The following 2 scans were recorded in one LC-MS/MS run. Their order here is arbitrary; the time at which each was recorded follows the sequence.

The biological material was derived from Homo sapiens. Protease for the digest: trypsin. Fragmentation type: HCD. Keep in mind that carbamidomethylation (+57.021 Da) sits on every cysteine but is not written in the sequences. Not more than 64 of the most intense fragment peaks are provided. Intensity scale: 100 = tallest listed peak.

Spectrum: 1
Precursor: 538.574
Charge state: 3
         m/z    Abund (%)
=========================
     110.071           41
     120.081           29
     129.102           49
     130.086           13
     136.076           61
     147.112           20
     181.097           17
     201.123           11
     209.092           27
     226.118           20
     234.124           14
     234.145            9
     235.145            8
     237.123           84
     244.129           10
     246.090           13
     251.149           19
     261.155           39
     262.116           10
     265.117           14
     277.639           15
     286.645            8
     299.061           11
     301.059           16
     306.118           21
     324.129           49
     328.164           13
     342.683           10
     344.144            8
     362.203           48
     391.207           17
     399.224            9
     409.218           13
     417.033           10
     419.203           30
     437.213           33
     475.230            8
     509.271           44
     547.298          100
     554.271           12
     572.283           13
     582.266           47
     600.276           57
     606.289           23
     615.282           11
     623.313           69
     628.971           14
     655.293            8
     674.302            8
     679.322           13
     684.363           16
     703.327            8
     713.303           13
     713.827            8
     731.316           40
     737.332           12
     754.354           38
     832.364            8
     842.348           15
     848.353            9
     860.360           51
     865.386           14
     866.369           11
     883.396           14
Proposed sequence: Q[Deamidated]GHIYMEMNFTNK, probability 0.99
Peak labels:
m/z 147.112: y1
m/z 261.155: y2
m/z 362.203: y3
m/z 509.271: y4
m/z 623.313: y5
m/z 754.354: y6
m/z 883.396: y7
m/z 324.129: b3
m/z 437.213: b4
m/z 600.276: b5
m/z 731.316: b6
m/z 860.360: b7
m/z 129.102: y1-H2O
m/z 130.086: y1-NH3
m/z 244.129: y2-NH3
m/z 606.289: y5-NH3
m/z 737.332: y6-NH3
m/z 865.386: y7-H2O
m/z 866.369: y7-NH3
m/z 306.118: b3-H2O
m/z 419.203: b4-H2O
m/z 582.266: b5-H2O
m/z 713.303: b6-H2O
m/z 842.348: b7-H2O
m/z 409.218: a4
m/z 572.283: a5
m/z 703.327: a6
m/z 832.364: a7
m/z 234.124: int NF-CO
m/z 246.090: int MN
m/z 251.149: int HI
m/z 262.116: int NF
m/z 110.071: imm H
m/z 120.081: imm F
m/z 136.076: imm Y
Eluted at 40.7 min

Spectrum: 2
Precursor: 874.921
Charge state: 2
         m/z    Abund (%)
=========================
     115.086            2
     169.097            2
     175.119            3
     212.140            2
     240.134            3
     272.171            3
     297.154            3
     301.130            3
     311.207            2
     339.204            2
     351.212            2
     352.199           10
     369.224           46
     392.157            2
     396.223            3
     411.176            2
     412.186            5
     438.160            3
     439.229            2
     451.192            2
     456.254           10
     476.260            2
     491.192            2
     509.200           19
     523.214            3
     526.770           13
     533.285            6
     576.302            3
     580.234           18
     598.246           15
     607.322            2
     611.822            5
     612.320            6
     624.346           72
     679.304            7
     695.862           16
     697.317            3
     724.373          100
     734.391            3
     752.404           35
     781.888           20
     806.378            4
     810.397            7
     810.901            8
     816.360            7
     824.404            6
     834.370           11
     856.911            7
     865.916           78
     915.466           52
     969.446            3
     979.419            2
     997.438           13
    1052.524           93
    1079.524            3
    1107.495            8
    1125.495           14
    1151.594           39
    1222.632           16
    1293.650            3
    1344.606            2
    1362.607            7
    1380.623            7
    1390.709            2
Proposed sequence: EGN[Deamidated]GPAAVHYQPASPPR, probability 0.99
Peak labels:
m/z 175.119: y1
m/z 272.171: y2
m/z 369.224: y3
m/z 456.254: y4
m/z 624.346: y6
m/z 752.404: y7
m/z 915.466: y8
m/z 1052.524: y9
m/z 526.770: y9++
m/z 1151.594: y10
m/z 576.302: y10++
m/z 1222.632: y11
m/z 611.822: y11++
m/z 1390.709: y13
m/z 695.862: y13++
m/z 724.373: y14++
m/z 781.888: y15++
m/z 810.397: y16++
m/z 598.246: b7
m/z 697.317: b8
m/z 834.370: b9
m/z 997.438: b10
m/z 1125.495: b11
m/z 1380.623: b14
m/z 351.212: y3-H2O
m/z 352.199: y3-NH3
m/z 439.229: y4-NH3
m/z 607.322: y6-NH3
m/z 734.391: y7-H2O
m/z 438.160: b5-H2O
m/z 509.200: b6-H2O
m/z 580.234: b7-H2O
m/z 679.304: b8-H2O
m/z 816.360: b9-H2O
m/z 979.419: b10-H2O
m/z 1107.495: b11-H2O
m/z 1362.607: b14-H2O
m/z 806.378: a9
m/z 969.446: a10
m/z 865.916: precursor-H2O++
m/z 169.097: int PA
m/z 240.134: int PAA
m/z 297.154: int QPA
m/z 301.130: int HY
m/z 339.204: int PAAV
m/z 476.260: int PAAVH
m/z 612.320: y11++ M+1
m/z 810.901: y16++ M+1
Eluted at 31.6 min